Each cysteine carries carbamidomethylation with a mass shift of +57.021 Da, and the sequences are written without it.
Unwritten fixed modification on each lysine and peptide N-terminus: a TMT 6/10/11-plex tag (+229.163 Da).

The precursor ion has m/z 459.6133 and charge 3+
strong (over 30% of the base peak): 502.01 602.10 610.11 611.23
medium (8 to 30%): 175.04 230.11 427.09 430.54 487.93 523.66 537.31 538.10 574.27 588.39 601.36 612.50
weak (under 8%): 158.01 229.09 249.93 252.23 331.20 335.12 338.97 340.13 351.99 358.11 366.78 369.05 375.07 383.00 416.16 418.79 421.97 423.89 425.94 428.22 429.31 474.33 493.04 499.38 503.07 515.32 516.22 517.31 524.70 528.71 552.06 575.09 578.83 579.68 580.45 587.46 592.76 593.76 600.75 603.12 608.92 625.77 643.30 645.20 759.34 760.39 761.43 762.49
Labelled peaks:
175.04 y1+
523.66 y7++
331.20 b1+
517.31 b3+
502.01 b5++
537.31 b6++
602.10 b7++
430.54 y5++ or b2+
Assignment: TVSQKAER, probability 99%
Modifications: only the fixed ones | Calculated monoisotopic mass: 1375.8189 Da | Cleavages seen: 5 of 7

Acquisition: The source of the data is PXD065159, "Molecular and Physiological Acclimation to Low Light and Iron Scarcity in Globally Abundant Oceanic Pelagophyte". The sample under study is from Pelagomonas calceolata. Conditions of this sample: strain: CCMP1756; material: cells; medium: Aquil synthetic seawater; mixed conditions: iron replete, deplete and resupply at high and low light, day and night, plus pooled reference; fraction: 9. Cleaved with trypsin. Acquisition: CID on LTQ Orbitrap Velos. Fragment masses are of low resolution, good to about 0.5 m/z.